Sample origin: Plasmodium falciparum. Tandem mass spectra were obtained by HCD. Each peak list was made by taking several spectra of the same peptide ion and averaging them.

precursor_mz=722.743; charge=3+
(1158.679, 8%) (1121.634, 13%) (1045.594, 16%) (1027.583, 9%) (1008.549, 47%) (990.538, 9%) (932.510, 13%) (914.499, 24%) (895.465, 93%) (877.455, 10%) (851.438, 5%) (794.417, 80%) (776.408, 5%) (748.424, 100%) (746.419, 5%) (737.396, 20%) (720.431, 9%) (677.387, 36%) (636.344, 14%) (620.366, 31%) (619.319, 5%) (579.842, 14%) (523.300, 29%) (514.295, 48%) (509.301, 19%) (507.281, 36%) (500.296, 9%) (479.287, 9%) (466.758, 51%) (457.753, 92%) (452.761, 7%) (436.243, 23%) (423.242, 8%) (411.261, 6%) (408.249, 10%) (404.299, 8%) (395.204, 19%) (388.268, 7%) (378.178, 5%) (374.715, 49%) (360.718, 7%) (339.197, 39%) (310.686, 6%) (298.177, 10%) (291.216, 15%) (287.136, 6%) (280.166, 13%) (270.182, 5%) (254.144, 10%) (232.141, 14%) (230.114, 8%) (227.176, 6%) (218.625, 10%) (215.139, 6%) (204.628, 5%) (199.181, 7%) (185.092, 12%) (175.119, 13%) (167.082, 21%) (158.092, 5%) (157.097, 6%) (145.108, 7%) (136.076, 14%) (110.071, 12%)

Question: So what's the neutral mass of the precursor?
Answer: 2165.207 Da, calculated as (m/z − 1.00728) × 3.

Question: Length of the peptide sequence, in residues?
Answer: Length: 20 residues.

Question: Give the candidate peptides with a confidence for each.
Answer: [iTRAQ4plex]-GPHALGAPSLLLTGTQLYGR, probability 0.99

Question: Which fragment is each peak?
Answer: y1 175.119, y2 232.141, y3 395.204, y5 636.344, y6 737.396, y7 794.417, y8 895.465, y9 1008.549, y10 1121.634, b3 436.243, b3 2+ 218.625, b4 507.281, b4 2+ 254.144, b5 620.366, b5 2+ 310.686, b6 677.387, b6 2+ 339.197, b7 748.424, b7 2+ 374.715, b8 2+ 423.242, b9 932.510, b9 2+ 466.758, b10 1045.594, b10 2+ 523.300, b11 1158.679, b11 2+ 579.842, y1-NH3 158.092, y3-NH3 378.178, y5-NH3 619.319, y7-H2O 776.408, y8-H2O 877.455, y9-H2O 990.538, b9-H2O 914.499, b9-H2O 2+ 457.753, b10-H2O 1027.583, b10-H2O 2+ 514.295, a3 408.249, a4 479.287, a7 720.431, internal PS-CO 157.097, internal PS-H2O 167.082, internal PS 185.092, internal LL-CO 199.181, internal LT 215.139, internal LL 227.176, internal TQ 230.114, internal PSL-H2O 280.166, internal GTQ 287.136, internal PSL 298.177, internal PSLL 411.261, immonium H 110.071, immonium Y 136.076, cleaved tag 145.108

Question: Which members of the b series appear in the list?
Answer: b3, b4, b5, b6, b7, b8, b9, b10 and b11.

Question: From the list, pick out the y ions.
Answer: y1, y2, y3, y5, y6, y7, y8, y9 and y10.